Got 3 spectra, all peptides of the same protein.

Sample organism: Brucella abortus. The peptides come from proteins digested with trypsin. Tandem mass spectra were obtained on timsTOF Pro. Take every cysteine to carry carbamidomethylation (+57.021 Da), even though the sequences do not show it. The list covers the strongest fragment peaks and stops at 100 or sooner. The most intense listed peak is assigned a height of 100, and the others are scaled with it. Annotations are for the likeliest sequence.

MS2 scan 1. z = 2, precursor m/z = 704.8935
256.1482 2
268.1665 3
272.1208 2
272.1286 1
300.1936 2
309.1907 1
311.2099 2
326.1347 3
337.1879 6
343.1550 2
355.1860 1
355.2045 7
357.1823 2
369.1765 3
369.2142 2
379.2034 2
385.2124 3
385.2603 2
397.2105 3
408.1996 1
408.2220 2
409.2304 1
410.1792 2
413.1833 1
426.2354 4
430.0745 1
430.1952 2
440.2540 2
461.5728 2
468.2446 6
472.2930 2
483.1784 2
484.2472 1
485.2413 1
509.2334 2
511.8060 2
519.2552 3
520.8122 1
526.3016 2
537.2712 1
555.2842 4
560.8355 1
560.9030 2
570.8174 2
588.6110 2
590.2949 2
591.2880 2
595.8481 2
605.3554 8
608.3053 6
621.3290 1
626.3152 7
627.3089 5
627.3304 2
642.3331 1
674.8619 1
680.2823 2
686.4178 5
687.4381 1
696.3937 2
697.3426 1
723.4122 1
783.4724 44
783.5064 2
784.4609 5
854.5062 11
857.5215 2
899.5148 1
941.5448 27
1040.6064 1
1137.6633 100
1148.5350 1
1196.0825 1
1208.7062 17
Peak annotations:
385.2603 y3
472.2930 y4
686.4178 y6
783.4724 y7
854.5062 y8
941.5448 y9
1040.6064 y10
520.8122 y10(2+)
1137.6633 y11
1208.7062 y12
272.1208 b3
369.1765 b4
468.2446 b5
555.2842 b6
626.3152 b7
511.8060 y10-H2O(2+)
595.8481 y12-H2O(2+)
537.2712 b6-H2O
608.3053 b7-H2O
440.2540 a5
696.3937 precursor-NH3(2+)
268.1665 internal APV
397.2105 internal EAPV
Best match: AEAPVSAPTISLPR - almost certain, 99%

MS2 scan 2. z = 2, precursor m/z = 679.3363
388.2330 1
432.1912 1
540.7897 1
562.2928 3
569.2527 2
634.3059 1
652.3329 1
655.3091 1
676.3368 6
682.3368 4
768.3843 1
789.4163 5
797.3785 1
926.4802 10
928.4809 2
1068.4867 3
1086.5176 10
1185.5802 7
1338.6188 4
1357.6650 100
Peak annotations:
388.2330 y4
562.2928 y6
676.3368 y7
789.4163 y8
926.4802 y9
1086.5176 y10
1185.5802 y11
432.1912 b4
569.2527 b5
682.3368 b6
1068.4867 y10-H2O
1357.6650 precursor
Best match: TAVCHLNSSGGVR - almost certain, 99%

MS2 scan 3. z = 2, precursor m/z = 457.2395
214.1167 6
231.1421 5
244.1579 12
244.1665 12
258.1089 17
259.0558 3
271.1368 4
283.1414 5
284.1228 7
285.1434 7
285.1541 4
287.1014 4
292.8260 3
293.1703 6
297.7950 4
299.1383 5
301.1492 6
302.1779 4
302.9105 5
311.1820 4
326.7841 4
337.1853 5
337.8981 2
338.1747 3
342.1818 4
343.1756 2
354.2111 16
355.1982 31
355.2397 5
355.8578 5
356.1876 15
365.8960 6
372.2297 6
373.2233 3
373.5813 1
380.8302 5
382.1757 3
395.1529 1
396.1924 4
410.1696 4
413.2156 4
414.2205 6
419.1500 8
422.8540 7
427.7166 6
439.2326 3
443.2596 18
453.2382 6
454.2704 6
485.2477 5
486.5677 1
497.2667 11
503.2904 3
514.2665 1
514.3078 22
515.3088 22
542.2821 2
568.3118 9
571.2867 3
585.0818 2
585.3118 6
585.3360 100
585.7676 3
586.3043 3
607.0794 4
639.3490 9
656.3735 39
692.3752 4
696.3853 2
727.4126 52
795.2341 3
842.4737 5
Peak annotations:
244.1665 y2
372.2297 y3
443.2596 y4
514.3078 y5
585.3360 y6
293.1703 y6(2+)
656.3735 y7
727.4126 y8
258.1089 b3
354.2111 y3-H2O
355.1982 y3-NH3
497.2667 y5-NH3
568.3118 y6-NH3
639.3490 y7-NH3
413.2156 y9-NH3(2+)
382.1757 b5-H2O
214.1167 internal AAA
285.1541 internal AAAA
Best match: ADAAAAAQPK - almost certain, 99%

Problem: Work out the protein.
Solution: Lipoprotein (BruAb1_1291, Q57CK6).

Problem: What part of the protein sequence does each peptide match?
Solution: AEAPVSAPTISLPR (38-51), TAVCHLNSSGGVR (104-116), ADAAAAAQPK (138-147).

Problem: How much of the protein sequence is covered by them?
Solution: They account for 37 of the protein's 155 residues (24%).